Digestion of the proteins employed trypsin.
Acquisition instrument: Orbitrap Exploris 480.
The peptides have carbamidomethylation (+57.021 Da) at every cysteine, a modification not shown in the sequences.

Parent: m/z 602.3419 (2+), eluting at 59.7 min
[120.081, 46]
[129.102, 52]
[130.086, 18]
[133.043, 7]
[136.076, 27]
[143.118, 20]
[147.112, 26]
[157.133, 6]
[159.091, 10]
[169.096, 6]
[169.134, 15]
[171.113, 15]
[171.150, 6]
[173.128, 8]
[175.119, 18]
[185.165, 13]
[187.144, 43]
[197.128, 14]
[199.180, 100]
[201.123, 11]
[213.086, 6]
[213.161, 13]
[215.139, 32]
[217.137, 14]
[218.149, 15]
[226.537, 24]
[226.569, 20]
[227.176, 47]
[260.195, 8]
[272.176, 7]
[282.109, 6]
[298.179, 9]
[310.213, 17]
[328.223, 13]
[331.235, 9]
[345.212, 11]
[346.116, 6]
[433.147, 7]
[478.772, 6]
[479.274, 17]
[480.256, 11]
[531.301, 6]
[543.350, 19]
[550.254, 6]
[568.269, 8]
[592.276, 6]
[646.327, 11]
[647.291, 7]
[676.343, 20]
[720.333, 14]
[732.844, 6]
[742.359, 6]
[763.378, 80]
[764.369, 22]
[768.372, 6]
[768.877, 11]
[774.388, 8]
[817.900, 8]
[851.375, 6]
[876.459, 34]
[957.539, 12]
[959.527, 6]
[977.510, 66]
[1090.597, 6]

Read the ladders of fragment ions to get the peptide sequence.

For the precursor at m/z 602.3419 in charge state 2+, the neutral mass is 1202.669 Da.

y series from the C-terminal end, starting value H2O + H+ (19.018):
y1 147.112: +128.094 = K
y2 218.149: +71.037 = A
y3 331.235: +113.086 = L/I
y? 676.343: +345.108 = an open gap
y? 763.378: +87.035 = S
y? 876.459: +113.081 = L/I
y? 977.510: +101.051 = T
y? 1090.597: +113.087 = L/I
The gap from the last y ion to the whole peptide (MH+) is 113.08, which corresponds to L/I

b ladder (N-terminus first), start = proton (1.007):
b2 227.176: +226.169 = a mass that would fit L/I + L/I
b3 328.223: +101.047 = T

Putting the steps together: LLTLS[345.108 Da]LAK. This is not a full sequence. Mass does not tell L from I, so L stands for either.

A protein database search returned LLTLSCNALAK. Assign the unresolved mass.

C(cam)NA accounts for the 345.108 gap (calc. 345.111).
The whole peptide comes to 1202.669 Da, against 1202.669 measured.

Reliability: near certain
Peaks accounted for: y1-18 129.102; y1-17 130.086; immonium C(cam) 133.043; y1 147.112; int(LT-28) 187.144; int(LT-18) 197.128; a2 199.180; y2-17 201.123; int(LT) 215.139; y2 218.149; b2 227.176; b3-18 310.213; b3 328.223; y3 331.235; int(CNA) 346.116; int(SCNA) 433.147; y9-18(2+) 480.256; y6 676.343; y7 763.378; y8 876.459; y9 977.510; y10 1090.597